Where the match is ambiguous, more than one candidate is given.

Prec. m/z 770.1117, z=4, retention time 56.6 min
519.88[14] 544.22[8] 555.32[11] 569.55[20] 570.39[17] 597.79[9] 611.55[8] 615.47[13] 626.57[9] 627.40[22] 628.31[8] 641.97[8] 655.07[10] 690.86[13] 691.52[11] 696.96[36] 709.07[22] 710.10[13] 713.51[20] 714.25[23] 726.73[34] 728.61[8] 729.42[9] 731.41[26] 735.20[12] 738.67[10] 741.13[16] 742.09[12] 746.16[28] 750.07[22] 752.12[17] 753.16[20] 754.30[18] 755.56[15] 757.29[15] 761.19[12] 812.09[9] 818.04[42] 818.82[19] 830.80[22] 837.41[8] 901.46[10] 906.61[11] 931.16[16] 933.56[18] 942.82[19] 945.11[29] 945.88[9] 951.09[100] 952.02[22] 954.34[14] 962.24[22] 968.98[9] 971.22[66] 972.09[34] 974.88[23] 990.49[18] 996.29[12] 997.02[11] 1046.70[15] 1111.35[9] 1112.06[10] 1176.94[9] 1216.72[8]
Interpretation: GVAPM[+15.9949]HYAFM[+15.9949]GGGGNQHVFTEETGPAIAAK (near certain)
Calculated monoisotopic mass: 3076.4171 Da
Mass error: +0.2 ppm
Bond coverage: 8 of 29
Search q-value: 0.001
Neutral mass: 3076.418 Da
Peak assignments: 951.09 is y27+++; 971.22 is y20++; 818.04 is b23+++ or y24-H2O+++; 696.96 is y21+++; 627.40 is y7; 990.49 is b9; 1046.70 is b20++; 655.07 is b13++; 597.79 is b11++; 628.31 is y7 iso1; 728.61 is y8; 1216.72 is y12-H2O

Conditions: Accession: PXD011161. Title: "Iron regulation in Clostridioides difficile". The sample under study is from Clostridioides difficile 050-P50-2011. Recorded for this sample: material: cells (cytoplasmic proteome); genotype: wild type; treatment: low iron; dose: 0.2 µM iron; time: exponential growth phase; medium: Clostridium difficile minimal medium (CDMM). Digestion: trypsin. How were the spectra acquired? On LTQ Orbitrap Elite, using CID. Low-resolution MS/MS; allow 0.5 m/z on fragment masses.